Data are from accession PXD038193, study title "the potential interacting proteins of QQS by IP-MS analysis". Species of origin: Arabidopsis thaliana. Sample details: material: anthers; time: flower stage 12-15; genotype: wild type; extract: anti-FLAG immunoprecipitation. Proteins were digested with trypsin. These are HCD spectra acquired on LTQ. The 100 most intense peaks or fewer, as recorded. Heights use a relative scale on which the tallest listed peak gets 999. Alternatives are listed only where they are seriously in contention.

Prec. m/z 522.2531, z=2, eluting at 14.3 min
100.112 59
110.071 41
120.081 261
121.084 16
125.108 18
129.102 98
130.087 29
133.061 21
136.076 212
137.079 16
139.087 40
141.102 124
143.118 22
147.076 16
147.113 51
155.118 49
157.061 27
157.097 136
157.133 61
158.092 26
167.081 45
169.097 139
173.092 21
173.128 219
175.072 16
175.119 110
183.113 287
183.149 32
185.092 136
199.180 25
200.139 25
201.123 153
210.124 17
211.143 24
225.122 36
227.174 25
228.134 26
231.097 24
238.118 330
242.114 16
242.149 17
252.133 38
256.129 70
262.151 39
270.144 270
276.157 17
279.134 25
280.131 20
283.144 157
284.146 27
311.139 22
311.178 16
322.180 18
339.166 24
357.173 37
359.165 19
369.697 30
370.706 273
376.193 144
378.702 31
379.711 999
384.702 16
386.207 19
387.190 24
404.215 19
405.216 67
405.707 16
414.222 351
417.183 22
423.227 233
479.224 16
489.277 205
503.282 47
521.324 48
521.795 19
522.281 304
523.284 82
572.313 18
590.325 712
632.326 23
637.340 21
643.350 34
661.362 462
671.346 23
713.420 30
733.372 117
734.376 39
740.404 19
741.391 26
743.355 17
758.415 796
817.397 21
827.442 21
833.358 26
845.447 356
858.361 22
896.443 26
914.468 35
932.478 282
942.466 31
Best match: FYTEVQEK, fairly high, 90%
Molecular formula: C48H70N10O16
Monoisotopic mass: 1042.4971 Da
Error: -5.2 ppm
Explained intensity: 12%
Bond coverage: 7 of 7
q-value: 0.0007
Precursor neutral mass: 1042.492 Da
Residues whose order the peaks leave open: none
Ion assignments:
| m/z | ion |
|---|---|
| 120.081 | immonium F |
| 121.084 | immonium F 13C |
| 129.102 | y1-H2O |
| 130.087 | y1-NH3 |
| 136.076 | immonium Y |
| 137.079 | immonium Y 13C |
| 147.113 | y1 |
| 276.157 | y2 |
| 283.144 | a2 |
| 284.146 | a2 13C |
| 311.139 | b2 |
| 386.207 | y3-H2O |
| 387.190 | y3-NH3 |
| 404.215 | y3 |
| 503.282 | y4 |
| 632.326 | y5 |
| 733.372 | y6 |
| 734.376 | y6 13C |
| 896.443 | y7 |